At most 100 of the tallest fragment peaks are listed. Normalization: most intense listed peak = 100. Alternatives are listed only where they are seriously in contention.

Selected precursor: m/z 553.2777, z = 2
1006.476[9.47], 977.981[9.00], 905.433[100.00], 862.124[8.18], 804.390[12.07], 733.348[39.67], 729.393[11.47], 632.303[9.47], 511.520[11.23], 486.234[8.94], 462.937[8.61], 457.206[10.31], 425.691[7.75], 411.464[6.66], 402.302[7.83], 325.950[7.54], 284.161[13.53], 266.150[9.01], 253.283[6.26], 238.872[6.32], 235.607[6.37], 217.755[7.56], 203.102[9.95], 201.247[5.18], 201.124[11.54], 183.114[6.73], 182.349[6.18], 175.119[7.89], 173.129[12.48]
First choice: VTTATEQAER
Estimated confidence: almost certain
Close rivals: -
Modified residues: none
Precursor mass error: -0.2 ppm
Share of listed intensity explained: 64%
Neutral mass: 1104.541 Da
Order taken from the database: E6-E9
Fragment annotation: 173.129 = a2+; 175.119 = y1+; 183.114 = b2-H2O+; 201.124 = b2+; 203.102 = int. TT; 284.161 = b3-H2O+; 486.234 = y4-NH3+; 632.303 = y5+; 733.348 = y6+; 804.390 = y7+; 905.433 = y8+; 1006.476 = y9+

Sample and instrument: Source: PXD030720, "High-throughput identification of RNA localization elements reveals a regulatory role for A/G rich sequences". The origin of the sample is Mus musculus. Sample conditions: material: RNA pull-down eluate from differentiated neuronal cell lysate; extract: desthiobiotinylated RNA affinity purification. The proteins had been digested by trypsin. Tandem mass spectra were obtained on Q Exactive HF. Note that fragments of known charge are reported as if singly charged.